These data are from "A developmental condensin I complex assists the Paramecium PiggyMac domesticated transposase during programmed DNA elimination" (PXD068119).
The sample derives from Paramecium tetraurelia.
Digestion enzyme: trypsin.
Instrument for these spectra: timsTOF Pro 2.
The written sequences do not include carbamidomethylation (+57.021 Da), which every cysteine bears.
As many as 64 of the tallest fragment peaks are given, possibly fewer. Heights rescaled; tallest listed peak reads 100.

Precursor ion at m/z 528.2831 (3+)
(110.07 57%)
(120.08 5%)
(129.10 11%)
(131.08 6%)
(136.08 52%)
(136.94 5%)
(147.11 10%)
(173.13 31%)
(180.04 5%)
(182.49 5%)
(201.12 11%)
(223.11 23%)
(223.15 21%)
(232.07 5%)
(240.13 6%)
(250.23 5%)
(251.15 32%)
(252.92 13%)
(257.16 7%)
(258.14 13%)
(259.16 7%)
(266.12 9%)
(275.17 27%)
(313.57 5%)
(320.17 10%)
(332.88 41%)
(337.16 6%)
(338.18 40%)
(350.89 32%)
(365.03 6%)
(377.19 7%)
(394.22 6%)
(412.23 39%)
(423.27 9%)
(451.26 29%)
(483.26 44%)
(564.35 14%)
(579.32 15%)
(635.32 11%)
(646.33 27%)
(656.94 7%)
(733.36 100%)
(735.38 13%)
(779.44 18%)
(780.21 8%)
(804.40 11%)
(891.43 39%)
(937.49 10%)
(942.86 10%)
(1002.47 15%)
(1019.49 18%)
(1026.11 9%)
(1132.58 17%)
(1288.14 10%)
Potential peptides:
#1 LSLHIQSASYAHQK - 0.99
Mods: none
Formula: C70H111N21O21
Theoretical neutral mass: 1581.8263 Da
Mass error: +0.7 ppm
Intensity explained: 75%
Bonds covered: 13 of 13
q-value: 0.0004
Fragment annotation:
immonium H: 110.07
y1-H2O: 129.10
immonium Y: 136.08
y1: 147.11
a2: 173.13
b2: 201.12
int. LH-CO: 223.15
int. LH: 251.15
y2-H2O: 257.16
y2-NH3: 258.14
int. HQ: 266.12
y2: 275.17
int. SLH-H2O: 320.17
int. SLH: 338.18
y3: 412.23
a4: 423.27
b4: 451.26
y4: 483.26
b5: 564.35
y11++: 635.32
y5: 646.33
y6: 733.36
y13++: 735.38
b7: 779.44
y7: 804.40
y8: 891.43
b9: 937.49
y9-NH3: 1002.47
y9: 1019.49
y10: 1132.58